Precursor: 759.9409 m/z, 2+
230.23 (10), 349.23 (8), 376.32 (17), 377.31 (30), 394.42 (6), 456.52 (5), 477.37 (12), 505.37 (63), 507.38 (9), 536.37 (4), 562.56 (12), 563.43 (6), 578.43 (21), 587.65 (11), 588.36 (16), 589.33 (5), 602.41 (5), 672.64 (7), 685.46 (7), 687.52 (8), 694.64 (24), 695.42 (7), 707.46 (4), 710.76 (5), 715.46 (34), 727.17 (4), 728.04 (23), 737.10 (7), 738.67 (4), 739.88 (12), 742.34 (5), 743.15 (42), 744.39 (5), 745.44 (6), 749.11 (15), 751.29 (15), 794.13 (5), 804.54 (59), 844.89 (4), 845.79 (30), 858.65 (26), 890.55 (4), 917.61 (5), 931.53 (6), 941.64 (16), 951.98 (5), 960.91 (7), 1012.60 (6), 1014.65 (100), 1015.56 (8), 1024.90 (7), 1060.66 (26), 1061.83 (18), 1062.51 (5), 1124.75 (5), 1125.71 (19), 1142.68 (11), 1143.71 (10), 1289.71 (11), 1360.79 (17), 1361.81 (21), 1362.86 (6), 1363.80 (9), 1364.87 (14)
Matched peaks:
* 349.23 = a1
* 376.32 = y1
* 377.31 = b1
* 477.37 = a2
* 505.37 = b2
* 507.38 = y2
* 578.43 = y3
* 602.41 = b3
* 687.52 = a4
* 707.46 = y4
* 715.46 = b4
* 751.29 = p-H2O 2+
* 804.54 = y5
* 917.61 = y6
* 941.64 = b6
* 1012.60 = b7
* 1014.65 = y7
* 1015.56 = y7 isotope
* 1124.75 = y8-H2O
* 1125.71 = b8-H2O or y8-NH3
* 1142.68 = y8
* 1143.71 = b8
Top candidate: [TMT6plex]-FQPLPEAMK[TMT6plex], confident, 99%
Modified residues: a TMT 6/10/11-plex tag on the N-terminus and a TMT 6/10/11-plex tag on K9 | Calculated monoisotopic mass: 1517.8682 Da | Protein match: Pericentrin (PCNT, O95613) | Position in protein: 2375-2383 | Protein's organism: Homo sapiens | Order taken from the database: none

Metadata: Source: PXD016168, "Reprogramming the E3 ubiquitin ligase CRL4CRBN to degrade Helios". The sample was obtained from Homo sapiens. Protein cleavage by trypsin. MS/MS on Orbitrap Fusion Lumos, fragmentation by CID. Low-resolution MS/MS; allow 0.5 m/z on fragment masses.